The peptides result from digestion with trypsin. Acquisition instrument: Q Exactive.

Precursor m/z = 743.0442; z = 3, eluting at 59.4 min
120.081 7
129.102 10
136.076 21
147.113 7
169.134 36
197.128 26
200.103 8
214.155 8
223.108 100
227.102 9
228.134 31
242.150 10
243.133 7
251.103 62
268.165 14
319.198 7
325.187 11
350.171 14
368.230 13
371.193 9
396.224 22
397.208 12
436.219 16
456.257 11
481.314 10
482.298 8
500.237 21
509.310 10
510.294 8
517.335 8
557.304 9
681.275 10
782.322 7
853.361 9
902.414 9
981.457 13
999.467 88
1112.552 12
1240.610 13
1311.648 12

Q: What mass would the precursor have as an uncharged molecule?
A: The value is 2226.111 Da, the product of (m/z − 1.00728) and 3.

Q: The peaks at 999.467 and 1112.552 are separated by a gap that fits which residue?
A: Peak-to-peak difference 113.085; matches leucine or isoleucine (L/I), residue mass 113.084.

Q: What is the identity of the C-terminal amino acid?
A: K, lysine.

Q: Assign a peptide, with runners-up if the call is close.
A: SYVQLEPVAGALPC[Carbamidomethyl]GQTHTAK [99%]

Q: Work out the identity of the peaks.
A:
* 129.102 = y1-H2O
* 136.076 = imm(Y)
* 147.113 = y1
* 169.134 = internal-PV-CO
* 197.128 = internal-PV
* 200.103 = internal-AGA
* 214.155 = internal-QL-CO
* 223.108 = a2
* 227.102 = internal-EP
* 228.134 = internal-VQ
* 242.150 = internal-QL
* 243.133 = internal-LE
* 251.103 = b2
* 268.165 = internal-PVA
* 319.198 = y3
* 325.187 = internal-PVAG
* 350.171 = b3
* 371.193 = internal-QLE
* 396.224 = internal-PVAGA
* 397.208 = internal-EPVA
* 456.257 = y4
* 500.237 = y9++
* 509.310 = internal-PVAGAL
* 557.304 = y5
* 681.275 = internal-PC[Carbamidomethyl]GQTH
* 902.414 = y8
* 981.457 = y9-H2O
* 999.467 = y9
* 1112.552 = y10
* 1240.610 = y12
* 1311.648 = y13

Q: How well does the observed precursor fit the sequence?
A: From the calculated m/z, 743.0440, an error of +0.2 ppm follows.

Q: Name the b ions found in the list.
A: b2 and b3.